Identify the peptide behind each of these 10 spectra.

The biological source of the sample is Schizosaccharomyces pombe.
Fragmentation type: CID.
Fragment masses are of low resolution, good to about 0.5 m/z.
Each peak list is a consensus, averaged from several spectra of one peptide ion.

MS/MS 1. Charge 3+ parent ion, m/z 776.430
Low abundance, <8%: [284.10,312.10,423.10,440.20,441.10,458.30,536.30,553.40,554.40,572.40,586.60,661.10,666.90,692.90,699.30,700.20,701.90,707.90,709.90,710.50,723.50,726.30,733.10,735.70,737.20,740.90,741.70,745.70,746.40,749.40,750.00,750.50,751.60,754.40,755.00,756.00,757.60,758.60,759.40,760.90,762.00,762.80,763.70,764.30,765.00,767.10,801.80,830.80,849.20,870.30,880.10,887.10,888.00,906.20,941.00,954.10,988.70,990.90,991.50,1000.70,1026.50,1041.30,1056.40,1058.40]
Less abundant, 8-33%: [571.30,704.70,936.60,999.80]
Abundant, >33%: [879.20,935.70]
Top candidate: DTLQLPLQFPELFSQGLKPR (very likely, 90%)
Fragment assignments:
b3-H2O	312.10
b5	571.30
b5 isotope	572.40
y17+++	666.90
y18+++	704.70
y12++	709.90
y13-H2O++	765.00
y15++	879.20
y16++	935.70
y17++	999.80

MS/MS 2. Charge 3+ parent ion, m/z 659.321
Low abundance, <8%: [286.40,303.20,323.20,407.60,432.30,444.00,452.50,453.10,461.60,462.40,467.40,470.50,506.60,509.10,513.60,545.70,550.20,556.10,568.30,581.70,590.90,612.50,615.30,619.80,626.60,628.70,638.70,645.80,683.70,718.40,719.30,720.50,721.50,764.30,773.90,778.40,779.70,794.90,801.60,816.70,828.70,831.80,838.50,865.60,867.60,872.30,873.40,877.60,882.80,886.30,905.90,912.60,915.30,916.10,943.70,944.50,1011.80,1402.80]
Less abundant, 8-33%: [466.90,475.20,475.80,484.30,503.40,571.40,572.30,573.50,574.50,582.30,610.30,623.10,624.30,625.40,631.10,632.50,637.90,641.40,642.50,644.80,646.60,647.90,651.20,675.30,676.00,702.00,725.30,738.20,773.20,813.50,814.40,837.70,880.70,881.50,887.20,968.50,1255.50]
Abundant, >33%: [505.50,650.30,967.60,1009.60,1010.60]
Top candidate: DNKPTM(ox)YTPVYFAEVGK (near certain, 99%)
Fragment assignments:
y3	303.20
y4	432.30
b8-H2O++	475.20
b8++	484.30
y5	503.40
y9++	505.50
b10-H2O++	573.50
b10++	582.30
y6-H2O	632.50
y6	650.30
y6 isotope	651.20
a6	675.30
y12-H2O++	702.00
b13++	773.20
y7	813.50
y7 isotope	814.40
b14++	837.70
b15++	887.20
y8	912.60
b8	967.60
b8 isotope	968.50
y9	1009.60
y9 isotope	1010.60

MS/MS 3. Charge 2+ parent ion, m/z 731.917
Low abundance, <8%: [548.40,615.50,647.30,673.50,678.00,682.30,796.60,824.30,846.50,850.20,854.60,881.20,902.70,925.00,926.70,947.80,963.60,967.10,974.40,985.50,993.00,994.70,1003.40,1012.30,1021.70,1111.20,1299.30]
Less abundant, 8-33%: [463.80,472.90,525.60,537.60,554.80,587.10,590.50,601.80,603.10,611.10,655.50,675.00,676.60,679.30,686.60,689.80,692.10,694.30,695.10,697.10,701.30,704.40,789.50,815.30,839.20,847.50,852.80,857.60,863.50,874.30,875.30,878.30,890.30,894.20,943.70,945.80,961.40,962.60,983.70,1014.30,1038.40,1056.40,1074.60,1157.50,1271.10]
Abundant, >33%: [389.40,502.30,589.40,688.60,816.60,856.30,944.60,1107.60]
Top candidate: ELLYQQVSLTIR (near certain, 99%)
Fragment assignments:
y3	389.40
y8++	472.90
y4	502.30
y5	589.40
y5 isotope	590.50
y10++	611.10
b5	647.30
y6	688.60
y7	816.60
a7	846.50
b7	874.30
b7 isotope	875.30
y8-H2O	926.70
y8	944.60
b8	961.40
b8 isotope	962.60
b9	1074.60
y9	1107.60
b10-H2O	1157.50

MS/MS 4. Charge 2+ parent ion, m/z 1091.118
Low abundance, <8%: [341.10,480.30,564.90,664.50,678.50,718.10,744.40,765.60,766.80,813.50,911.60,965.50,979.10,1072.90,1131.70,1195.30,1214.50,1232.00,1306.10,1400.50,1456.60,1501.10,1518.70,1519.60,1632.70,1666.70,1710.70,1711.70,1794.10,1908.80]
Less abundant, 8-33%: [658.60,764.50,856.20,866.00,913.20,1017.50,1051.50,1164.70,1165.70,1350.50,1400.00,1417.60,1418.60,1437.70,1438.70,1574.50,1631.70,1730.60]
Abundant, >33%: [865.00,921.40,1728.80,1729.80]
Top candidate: IIILPGHSADLTSVTFQIQK (near certain, 99%)
Fragment assignments:
b7	744.40
y6	764.50
y6 isotope	765.60
b8-H2O	813.50
y16-H2O++	856.20
y16++	865.00
y17++	921.40
b10	1017.50
y9	1051.50
y10	1164.70
y10 isotope	1165.70
y12	1350.50
b14	1417.60
b14 isotope	1418.60
y13	1437.70
y13 isotope	1438.70
b15	1518.70
b15 isotope	1519.60
y14	1574.50
y15	1631.70
y15 isotope	1632.70
y16-H2O	1710.70
y16-NH3	1711.70
y16	1728.80
y16 isotope	1729.80
b17	1794.10

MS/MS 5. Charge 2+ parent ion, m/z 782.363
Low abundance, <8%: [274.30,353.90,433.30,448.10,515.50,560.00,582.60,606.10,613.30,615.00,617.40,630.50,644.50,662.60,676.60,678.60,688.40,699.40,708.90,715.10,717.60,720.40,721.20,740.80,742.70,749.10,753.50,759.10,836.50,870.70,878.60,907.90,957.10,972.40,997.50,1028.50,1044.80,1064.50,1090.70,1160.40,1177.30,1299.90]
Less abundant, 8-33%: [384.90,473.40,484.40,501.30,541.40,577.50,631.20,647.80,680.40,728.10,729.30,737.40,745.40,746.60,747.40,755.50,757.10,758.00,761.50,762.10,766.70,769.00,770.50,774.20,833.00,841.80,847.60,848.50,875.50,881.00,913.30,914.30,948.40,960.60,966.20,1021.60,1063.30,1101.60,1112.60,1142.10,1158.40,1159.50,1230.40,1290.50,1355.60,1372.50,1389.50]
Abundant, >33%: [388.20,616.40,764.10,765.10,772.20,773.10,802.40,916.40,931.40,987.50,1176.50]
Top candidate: GFEENANWDINVR (near certain, 99%)
Fragment assignments:
y2	274.30
y3	388.20
y4	501.30
y5	616.40
y5 isotope	617.40
b6-NH3	631.20
y11++	680.40
precursor-H2O++	773.10
y6	802.40
y7	916.40
b8	948.40
y8	987.50
b9	1063.30
b9 isotope	1064.50
y9	1101.60
b10-H2O	1158.40
b10-NH3	1159.50
b10-NH3 isotope	1160.40
b10	1176.50
b10 isotope	1177.30
b11	1290.50
b12-NH3	1372.50
b12	1389.50

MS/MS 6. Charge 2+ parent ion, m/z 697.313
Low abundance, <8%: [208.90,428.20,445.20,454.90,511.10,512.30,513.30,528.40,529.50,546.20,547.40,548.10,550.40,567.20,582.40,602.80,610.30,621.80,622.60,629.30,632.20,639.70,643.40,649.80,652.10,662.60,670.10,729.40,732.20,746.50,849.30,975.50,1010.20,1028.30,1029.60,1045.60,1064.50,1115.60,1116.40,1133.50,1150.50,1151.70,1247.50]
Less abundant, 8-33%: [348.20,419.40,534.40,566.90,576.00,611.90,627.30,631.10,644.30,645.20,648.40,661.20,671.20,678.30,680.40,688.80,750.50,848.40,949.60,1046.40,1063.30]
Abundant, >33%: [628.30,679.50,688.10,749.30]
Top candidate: DGASNTVTNDASNK (near certain, 99%)
Fragment assignments:
y3	348.20
y4	419.40
b5-NH3	428.20
b5	445.20
b6-H2O	528.40
y5	534.40
b6	546.20
y11-H2O++	566.90
y11++	576.00
b7-H2O	627.30
b7-NH3	628.30
b7-NH3 isotope	629.30
b7	645.20
y6	648.40
precursor-H2O++	688.10
b8-NH3	729.40
b8	746.50
y7	749.30
y8	848.40
y8 isotope	849.30
y9	949.60
b10	975.50
b11-H2O	1028.30
y10-H2O	1045.60
b11	1046.40
y10	1063.30
y10 isotope	1064.50
b12-H2O	1115.60
b12-NH3	1116.40
y11	1150.50
y11 isotope	1151.70
b13	1247.50

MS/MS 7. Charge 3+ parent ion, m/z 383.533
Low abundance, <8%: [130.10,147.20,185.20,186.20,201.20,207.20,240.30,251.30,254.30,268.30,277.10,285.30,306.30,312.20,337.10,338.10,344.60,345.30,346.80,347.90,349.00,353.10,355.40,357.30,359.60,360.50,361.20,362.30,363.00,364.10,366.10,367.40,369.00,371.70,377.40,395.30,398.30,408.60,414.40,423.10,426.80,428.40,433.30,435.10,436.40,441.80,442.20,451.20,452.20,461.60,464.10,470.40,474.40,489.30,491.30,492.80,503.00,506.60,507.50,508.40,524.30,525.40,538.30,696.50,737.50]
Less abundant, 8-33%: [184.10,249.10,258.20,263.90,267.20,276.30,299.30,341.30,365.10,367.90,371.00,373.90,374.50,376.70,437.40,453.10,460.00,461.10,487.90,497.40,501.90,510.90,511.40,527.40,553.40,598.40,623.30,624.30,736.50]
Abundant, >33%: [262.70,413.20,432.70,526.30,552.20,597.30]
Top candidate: HEWVALHEK (near certain, 99%)
Fragment assignments:
y1	147.20
b2-H2O	249.10
b2	267.20
y5++	299.30
y3	413.20
y3 isotope	414.40
y7-H2O++	432.70
b7++	437.40
b3	453.10
y8-H2O++	497.40
b8++	501.90
y4	526.30
y4 isotope	527.40
b4	552.20
y5	597.30
y5 isotope	598.40
b5	623.30
b5 isotope	624.30
b6	736.50
b6 isotope	737.50

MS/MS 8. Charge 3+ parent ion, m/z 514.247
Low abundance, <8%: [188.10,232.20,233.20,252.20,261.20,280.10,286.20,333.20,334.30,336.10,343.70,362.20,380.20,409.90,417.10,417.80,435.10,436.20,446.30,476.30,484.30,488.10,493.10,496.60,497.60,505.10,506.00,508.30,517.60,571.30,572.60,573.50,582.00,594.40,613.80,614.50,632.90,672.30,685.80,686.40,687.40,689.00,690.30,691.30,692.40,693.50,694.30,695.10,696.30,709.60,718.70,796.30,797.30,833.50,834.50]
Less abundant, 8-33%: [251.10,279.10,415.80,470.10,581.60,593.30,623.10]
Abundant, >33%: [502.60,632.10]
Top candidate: DYTQSLFDSSHIK (near certain, 99%)
Fragment assignments:
a2	251.10
b2	279.10
y5++	286.20
y11-H2O+++	415.80
y12-H2O+++	470.10
y5	571.30
y10++	581.60
y11-H2O++	623.10
y11++	632.10
y6	686.40
y6 isotope	687.40
b6-H2O	690.30
y7	833.50
y7 isotope	834.50

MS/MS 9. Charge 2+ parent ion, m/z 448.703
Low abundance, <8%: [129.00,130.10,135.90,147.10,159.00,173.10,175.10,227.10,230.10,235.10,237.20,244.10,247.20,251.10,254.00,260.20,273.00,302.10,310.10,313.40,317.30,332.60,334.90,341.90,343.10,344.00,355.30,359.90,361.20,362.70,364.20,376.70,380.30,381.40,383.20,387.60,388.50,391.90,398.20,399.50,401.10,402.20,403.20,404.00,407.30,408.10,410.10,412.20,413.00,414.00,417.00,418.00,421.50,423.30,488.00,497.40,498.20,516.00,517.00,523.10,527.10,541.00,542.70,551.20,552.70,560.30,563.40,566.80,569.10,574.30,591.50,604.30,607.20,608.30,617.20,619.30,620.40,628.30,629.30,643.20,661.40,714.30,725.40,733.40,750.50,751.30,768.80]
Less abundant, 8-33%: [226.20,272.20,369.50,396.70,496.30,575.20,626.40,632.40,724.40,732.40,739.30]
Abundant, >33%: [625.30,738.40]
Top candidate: DGVEDAYK (near certain, 99%)
Fragment assignments:
y1	147.10
b2	173.10
a3	244.10
b3	272.20
y3-NH3	364.20
y3	381.40
b4-H2O	383.20
y4	496.30
y4 isotope	497.40
y5	625.30
y5 isotope	626.40
y6	724.40
y6 isotope	725.40
b7-H2O	732.40
b7-H2O isotope	733.40

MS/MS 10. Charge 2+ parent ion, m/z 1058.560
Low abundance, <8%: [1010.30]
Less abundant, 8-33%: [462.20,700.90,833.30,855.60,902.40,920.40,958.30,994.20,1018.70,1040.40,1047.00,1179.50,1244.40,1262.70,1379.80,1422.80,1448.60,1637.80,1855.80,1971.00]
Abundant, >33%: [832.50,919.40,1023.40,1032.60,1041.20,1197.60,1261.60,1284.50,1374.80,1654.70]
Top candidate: ALDIDTILTQISNQQSLDK (very likely, 90%)
Fragment assignments:
y4	462.20
y7	832.50
b8	855.60
y8-NH3	902.40
y8	919.40
y8 isotope	920.40
y18++	1023.40
y9	1032.60
b11-H2O	1179.50
b11	1197.60
y11	1261.60
y11 isotope	1262.70
b12	1284.50
y12	1374.80
b15-NH3	1637.80
b15	1654.70